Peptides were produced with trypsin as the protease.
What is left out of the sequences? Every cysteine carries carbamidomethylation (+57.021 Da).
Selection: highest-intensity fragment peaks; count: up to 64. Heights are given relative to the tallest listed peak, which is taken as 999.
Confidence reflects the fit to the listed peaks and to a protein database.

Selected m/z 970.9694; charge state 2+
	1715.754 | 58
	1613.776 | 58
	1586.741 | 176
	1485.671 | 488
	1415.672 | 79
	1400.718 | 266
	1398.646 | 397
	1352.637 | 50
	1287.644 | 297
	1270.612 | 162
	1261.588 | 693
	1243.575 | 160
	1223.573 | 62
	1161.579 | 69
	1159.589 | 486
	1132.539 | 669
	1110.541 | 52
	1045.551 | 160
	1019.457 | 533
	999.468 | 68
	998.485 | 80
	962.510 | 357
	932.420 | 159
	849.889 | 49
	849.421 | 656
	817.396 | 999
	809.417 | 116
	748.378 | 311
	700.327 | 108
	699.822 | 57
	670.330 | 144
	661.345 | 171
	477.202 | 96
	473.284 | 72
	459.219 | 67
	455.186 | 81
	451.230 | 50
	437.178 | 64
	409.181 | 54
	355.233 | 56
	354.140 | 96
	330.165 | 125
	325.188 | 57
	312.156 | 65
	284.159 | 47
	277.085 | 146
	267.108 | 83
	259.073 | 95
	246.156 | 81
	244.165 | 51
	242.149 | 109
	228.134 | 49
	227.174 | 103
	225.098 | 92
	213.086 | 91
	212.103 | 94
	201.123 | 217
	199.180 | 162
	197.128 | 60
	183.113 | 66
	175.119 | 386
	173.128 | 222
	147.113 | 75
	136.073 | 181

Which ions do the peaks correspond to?
817.396 = y6, 1261.588 = y10, 1132.539 = y9, 1019.457 = y8, 1485.671 = y12, 1398.646 = y11, 175.119 = y1, 173.128 = int. LS-CO, 201.123 = int. LS, 136.073 = immonium Y, 1586.741 = y13, 199.180 = a2, 1243.575 = y10-H2O, 932.420 = y7, 670.330 = y5, 330.165 = int. ELS, 809.417 = b7, 242.149 = int. LQ, 227.174 = b2, 354.140 = int. SHE, 225.098 = int. SH, 267.108 = int. HE, 455.186 = int. TSHE, 183.113 = int. LS-H2O, 312.156 = int. ELS-H2O, 699.822 = y11(2+), 355.233 = b3

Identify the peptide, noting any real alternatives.
LLQTSHELSDFGYFQR
Assignment confidence: probable

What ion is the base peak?
The m/z 817.396 peak is y6, meaning the last 6 residues (FGYFQR), charge 1+.

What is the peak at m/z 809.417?
The signal at m/z 809.417 corresponds to b7, namely the first 7 residues (LLQTSHE), charge 1+.

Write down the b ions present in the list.
b2, b3 and b7.